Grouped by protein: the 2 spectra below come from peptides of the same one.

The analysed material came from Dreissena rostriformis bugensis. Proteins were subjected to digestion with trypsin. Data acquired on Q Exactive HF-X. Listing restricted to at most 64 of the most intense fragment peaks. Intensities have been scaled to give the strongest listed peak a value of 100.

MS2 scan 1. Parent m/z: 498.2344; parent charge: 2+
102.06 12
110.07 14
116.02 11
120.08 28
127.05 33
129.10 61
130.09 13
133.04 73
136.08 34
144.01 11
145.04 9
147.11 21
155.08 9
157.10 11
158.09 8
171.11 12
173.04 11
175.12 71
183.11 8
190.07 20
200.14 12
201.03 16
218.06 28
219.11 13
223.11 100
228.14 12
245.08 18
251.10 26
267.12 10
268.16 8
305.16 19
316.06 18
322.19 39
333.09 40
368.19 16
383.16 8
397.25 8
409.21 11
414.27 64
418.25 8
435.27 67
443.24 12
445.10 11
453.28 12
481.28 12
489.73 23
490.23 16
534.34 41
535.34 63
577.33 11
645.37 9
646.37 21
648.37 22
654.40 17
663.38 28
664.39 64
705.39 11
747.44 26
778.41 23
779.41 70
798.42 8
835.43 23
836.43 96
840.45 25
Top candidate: C[+57.0215]GDEVLFR, 0.99
What each peak is: 102.06 (imm(E)), 120.08 (imm(F)), 133.04 (a1), 158.09 (y1-NH3), 175.12 (y1), 190.07 (a2), 218.06 (b2), 305.16 (y2-NH3), 322.19 (y2), 333.09 (b3), 418.25 (y3-NH3), 435.27 (y3), 534.34 (y4), 645.37 (y5-H2O), 663.38 (y5), 778.41 (y6), 835.43 (y7)

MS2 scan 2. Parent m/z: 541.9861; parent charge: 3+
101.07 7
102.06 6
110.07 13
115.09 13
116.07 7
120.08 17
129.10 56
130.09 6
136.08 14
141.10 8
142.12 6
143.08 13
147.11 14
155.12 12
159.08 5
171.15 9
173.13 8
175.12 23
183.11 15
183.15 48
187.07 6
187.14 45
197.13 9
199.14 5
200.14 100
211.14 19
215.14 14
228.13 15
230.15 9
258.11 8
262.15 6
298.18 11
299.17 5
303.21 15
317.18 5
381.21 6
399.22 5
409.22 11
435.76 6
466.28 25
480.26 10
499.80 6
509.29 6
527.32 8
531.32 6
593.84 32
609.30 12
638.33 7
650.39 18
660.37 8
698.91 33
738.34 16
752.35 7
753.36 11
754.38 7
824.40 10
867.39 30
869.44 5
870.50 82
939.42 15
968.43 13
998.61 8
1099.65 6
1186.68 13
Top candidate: NIPISTKPIEVEKR, 0.99
What each peak is: 102.06 (imm(E)), 175.12 (y1), 200.14 (a2), 228.13 (b2), 298.18 (int. PIS), 299.17 (int. STK-H2O), 303.21 (y2), 317.18 (int. STK), 399.22 (int. PIST), 435.76 (y7²⁺), 466.28 (y12³⁺), 499.80 (y8²⁺), 527.32 (int. PISTK), 531.32 (y4), 593.84 (y10²⁺), 650.39 (y11²⁺), 660.37 (y5), 698.91 (y12²⁺), 870.50 (y7), 998.61 (y8), 1099.65 (y9), 1186.68 (y10)

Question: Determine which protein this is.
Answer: Transglutaminase-like domain-containing protein (DPMN_165243, A0A9D4EVQ6, Dreissena polymorpha).

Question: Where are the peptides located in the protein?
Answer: NIPISTKPIEVEKR (582-595), CGDEVLFR (1227-1234).

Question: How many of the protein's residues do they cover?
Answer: Residue count: 22 covered of 1299 total (2%).